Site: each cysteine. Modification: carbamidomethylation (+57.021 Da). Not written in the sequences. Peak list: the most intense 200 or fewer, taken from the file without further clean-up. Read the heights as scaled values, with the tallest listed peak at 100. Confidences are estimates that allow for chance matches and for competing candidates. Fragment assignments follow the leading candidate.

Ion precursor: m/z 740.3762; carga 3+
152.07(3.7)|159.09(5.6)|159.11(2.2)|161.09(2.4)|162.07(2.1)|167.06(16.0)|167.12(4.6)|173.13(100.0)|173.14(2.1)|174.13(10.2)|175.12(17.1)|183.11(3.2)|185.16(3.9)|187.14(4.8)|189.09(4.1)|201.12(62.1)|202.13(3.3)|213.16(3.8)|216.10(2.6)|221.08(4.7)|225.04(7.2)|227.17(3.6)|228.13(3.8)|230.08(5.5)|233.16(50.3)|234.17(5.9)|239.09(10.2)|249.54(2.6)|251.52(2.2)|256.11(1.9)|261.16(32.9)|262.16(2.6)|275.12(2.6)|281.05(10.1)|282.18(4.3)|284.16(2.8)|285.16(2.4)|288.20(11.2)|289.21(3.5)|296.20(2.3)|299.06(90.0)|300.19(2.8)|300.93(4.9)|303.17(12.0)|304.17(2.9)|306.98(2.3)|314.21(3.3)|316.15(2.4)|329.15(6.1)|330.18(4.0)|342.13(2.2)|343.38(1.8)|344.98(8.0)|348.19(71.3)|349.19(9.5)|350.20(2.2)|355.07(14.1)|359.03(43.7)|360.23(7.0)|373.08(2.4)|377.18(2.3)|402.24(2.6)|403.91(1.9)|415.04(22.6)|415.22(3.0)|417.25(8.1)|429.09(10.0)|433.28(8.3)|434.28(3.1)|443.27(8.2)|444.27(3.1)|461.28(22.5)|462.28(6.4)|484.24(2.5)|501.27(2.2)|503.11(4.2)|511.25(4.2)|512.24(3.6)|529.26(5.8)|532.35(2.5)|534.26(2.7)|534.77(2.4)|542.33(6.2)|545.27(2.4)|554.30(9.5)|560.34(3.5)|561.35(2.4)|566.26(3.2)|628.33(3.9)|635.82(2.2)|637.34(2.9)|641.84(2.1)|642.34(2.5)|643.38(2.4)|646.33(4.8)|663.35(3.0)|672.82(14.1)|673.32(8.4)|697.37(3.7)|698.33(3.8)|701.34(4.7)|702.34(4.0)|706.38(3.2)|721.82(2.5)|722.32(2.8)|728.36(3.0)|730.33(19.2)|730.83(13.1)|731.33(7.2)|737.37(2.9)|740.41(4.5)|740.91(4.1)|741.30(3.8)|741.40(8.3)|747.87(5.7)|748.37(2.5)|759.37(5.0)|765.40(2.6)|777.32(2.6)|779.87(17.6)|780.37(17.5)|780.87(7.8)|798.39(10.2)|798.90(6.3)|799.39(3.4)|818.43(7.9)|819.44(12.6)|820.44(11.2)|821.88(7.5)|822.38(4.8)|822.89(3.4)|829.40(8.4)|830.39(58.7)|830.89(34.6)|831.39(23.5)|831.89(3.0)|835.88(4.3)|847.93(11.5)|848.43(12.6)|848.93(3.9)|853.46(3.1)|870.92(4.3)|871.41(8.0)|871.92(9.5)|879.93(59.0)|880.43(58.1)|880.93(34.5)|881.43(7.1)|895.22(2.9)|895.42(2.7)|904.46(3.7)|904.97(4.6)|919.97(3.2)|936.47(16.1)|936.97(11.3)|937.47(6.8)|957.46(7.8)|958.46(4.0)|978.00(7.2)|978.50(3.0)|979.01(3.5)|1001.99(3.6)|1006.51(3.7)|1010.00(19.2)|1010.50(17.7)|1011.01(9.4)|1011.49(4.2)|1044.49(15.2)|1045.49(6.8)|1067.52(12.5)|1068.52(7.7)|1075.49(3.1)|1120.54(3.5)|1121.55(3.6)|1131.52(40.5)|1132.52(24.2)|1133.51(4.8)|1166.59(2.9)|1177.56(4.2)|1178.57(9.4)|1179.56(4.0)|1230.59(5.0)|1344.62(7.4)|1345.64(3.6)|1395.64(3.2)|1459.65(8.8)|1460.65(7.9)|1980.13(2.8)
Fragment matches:
  175.12 y1 +R
  288.20 y2 +I
  417.25 y3 +E
  554.30 y4 +H
  701.34 y5 +M(ox)
  829.40 y6 +Q
  957.46 y7 +Q
  1044.49 y8 +S
  1131.52 y9 +S
  566.26 y9++
  1230.59 y10 +V
  672.82 y11++ +N
  1459.65 y12 +D
  730.33 y12++
  779.87 y13++ +V
  830.39 y14++ +T
  879.93 y15++ +V
  936.47 y16++ +I
  1010.00 y17++ +F
  201.12 b2 +SI
  348.19 b3 +F
  461.28 b4 +I
  560.34 b5 +V
  637.34 y5-CH4SO
  765.40 y6-CH4SO
  1067.52 y9-CH4SO
  534.26 y9-CH4SO++
  1166.59 y10-CH4SO
  698.33 y12-CH4SO++
  721.82 y12-NH3++
  747.87 y13-CH4SO++
  798.39 y14-CH4SO++
  821.88 y14-NH3++
  847.93 y15-CH4SO++
  870.92 y15-H2O++
  871.41 y15-NH3++
  904.46 y16-CH4SO++
  978.00 y17-CH4SO++
  183.11 b2-H2O
  330.18 b3-H2O
  443.27 b4-H2O
  542.33 b5-H2O
  643.38 b6-H2O
  173.13 a2
  433.28 a4
  532.35 a5
  185.16 internal IV-CO
  213.16 internal IV
  216.10 internal SQ
  230.08 internal DN
  233.16 internal IF-CO
  261.16 internal IF
  282.18 internal VTV-H2O
  296.20 internal IVT-H2O
  300.19 internal VTV
  314.21 internal IVT
  316.15 internal TVD
  329.15 internal VDN
  360.23 internal FIV
  415.22 internal VTVD
  174.13 a2 M+1
  202.13 b2 M+1
  234.17 internal IF-CO M+1
  262.16 internal IF M+1
  289.21 y2 M+1
  349.19 b3 M+1
  350.20 b3 M+2
  434.28 a4 M+1
  444.27 b4-H2O M+1
  462.28 b4 M+1
  534.77 y9-CH4SO++ M+1
  561.35 b5 M+1
  673.32 y11++ M+1
  722.32 y12-NH3++ M+1
  730.83 y12++ M+1
  731.33 y12++ M+2
  748.37 y13-CH4SO++ M+1
  780.37 y13++ M+1
  780.87 y13++ M+2
  798.90 y14-CH4SO++ M+1
  799.39 y14-CH4SO++ M+2
  822.38 y14-NH3++ M+1
  822.89 y14-NH3++ M+2
  830.89 y14++ M+1
  831.39 y14++ M+2
  831.89 y14++ M+3
  848.43 y15-CH4SO++ M+1
  848.93 y15-CH4SO++ M+2
  871.92 y15-NH3++ M+1
  880.43 y15++ M+1
  880.93 y15++ M+2
  881.43 y15++ M+3
  904.97 y16-CH4SO++ M+1
  936.97 y16++ M+1
  937.47 y16++ M+2
  958.46 y7 M+1
  978.50 y17-CH4SO++ M+1
  979.01 y17-CH4SO++ M+2
  1010.50 y17++ M+1
  1011.01 y17++ M+2
  1045.49 y8 M+1
  1068.52 y9-CH4SO M+1
  1132.52 y9 M+1
  1460.65 y12 M+1
Best match: SIFIVTVDNVSSQQM(ox)HEIR
Reliability: confident
Not ruled out: none close
Modifications: oxidation on M15
Elemental formula: C95H155N27O32S
Monoisotopic mass: 2218.1052 Da
Mass error: +0.7 ppm
Intensity explained: 71%
Residues whose order the peaks leave open: S1-I2

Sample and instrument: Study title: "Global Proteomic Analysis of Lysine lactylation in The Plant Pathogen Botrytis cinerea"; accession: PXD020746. Experimental condition: organism: Botrytis cinerea; strain: B05.10; material: mycelium; genotype: wild type; medium: YEPD; extract: anti-lactyllysine enriched tryptic peptides. Digest: trypsin. Measured on Q Exactive HF (HCD).